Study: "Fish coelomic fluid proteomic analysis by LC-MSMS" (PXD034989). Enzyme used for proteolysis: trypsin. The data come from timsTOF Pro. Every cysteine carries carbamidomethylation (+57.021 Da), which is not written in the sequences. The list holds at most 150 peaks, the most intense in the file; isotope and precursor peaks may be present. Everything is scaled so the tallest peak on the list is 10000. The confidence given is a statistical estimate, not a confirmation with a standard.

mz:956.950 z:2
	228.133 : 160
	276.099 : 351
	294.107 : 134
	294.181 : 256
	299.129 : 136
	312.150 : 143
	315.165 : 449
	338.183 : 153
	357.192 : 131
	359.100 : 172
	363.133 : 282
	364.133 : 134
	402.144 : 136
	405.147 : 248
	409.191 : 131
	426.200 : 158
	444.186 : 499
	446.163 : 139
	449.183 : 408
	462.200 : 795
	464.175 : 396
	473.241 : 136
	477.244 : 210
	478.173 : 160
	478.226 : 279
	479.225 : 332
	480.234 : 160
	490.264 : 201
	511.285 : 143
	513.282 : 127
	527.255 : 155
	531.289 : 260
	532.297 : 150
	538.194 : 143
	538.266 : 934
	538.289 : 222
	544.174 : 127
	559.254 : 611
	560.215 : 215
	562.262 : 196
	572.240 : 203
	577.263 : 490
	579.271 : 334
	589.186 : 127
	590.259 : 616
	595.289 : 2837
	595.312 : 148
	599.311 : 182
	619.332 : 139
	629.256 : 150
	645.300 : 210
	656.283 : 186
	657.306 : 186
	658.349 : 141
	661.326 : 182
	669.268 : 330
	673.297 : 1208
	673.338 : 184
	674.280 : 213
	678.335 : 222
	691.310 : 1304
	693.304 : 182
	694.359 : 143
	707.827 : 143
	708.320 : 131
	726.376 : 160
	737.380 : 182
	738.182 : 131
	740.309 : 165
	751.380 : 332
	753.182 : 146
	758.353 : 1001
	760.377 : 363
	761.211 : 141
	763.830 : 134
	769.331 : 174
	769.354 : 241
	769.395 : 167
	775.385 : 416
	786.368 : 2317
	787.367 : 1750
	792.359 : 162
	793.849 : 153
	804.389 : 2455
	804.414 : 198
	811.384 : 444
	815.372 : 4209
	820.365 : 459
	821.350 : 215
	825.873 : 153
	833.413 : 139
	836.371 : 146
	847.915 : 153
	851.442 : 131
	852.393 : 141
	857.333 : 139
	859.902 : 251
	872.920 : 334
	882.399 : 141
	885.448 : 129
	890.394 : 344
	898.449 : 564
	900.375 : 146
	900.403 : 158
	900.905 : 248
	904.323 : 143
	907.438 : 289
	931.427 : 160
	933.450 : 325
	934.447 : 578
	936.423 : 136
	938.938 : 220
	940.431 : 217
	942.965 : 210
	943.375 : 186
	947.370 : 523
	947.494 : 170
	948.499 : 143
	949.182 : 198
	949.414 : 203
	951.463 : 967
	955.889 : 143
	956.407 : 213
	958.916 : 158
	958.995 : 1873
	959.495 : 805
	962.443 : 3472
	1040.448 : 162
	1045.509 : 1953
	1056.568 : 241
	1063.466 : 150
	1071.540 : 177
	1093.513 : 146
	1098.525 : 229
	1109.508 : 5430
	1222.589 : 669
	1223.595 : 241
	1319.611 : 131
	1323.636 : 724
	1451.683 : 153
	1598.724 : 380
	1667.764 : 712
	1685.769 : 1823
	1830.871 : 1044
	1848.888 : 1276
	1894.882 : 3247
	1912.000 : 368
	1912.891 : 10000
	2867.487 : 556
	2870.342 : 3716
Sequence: INSM(+15.99)QTIFFGYGPM(+15.99)FK
Match probability: 0.99
Runners-up: none
Modified residues: oxidation on M4 and oxidation on M14 | Calculated mass: 1911.8899 Da | Backbone bonds with an ion: 13 of 15 | Neutral mass: 1911.885 Da | Residues the ladder does not order: P13-M14, F15-K16
Explained peaks:
228.133 b2+
276.099 int M(+15.99)Q
294.181 y2+
315.165 b3+
363.133 int SM(+15.99)Q
364.133 int SM(+15.99)Q iso1
444.186 b4-H2O+
449.183 int GPM(+15.99)F
462.200 b4+
490.264 int QTIF
531.289 y5-CH4SO+
532.297 y5-CH4SO+ iso1
538.266 y4+
562.262 a5+
572.240 b5-H2O+
590.259 b5+
595.289 y5+
673.297 b6-H2O+
674.280 b6-NH3+
691.310 b6+
751.380 y7-CH4SO+
758.353 y6+
786.368 b7-H2O+
787.367 b7-H2O+ iso1
804.389 b7+
815.372 y7+
898.449 y8-CH4SO+
900.403 y15++
900.905 y15++ iso1
933.450 b8-H2O+
951.463 b8+
962.443 y8+
1045.509 y9-CH4SO+
1098.525 b9+
1109.508 y9+
1222.589 y10+
1223.595 y10+ iso1
1323.636 y11+
1451.683 y12+
1598.724 y13+
1667.764 y14-H2O+
1685.769 y14+
1912.891 p+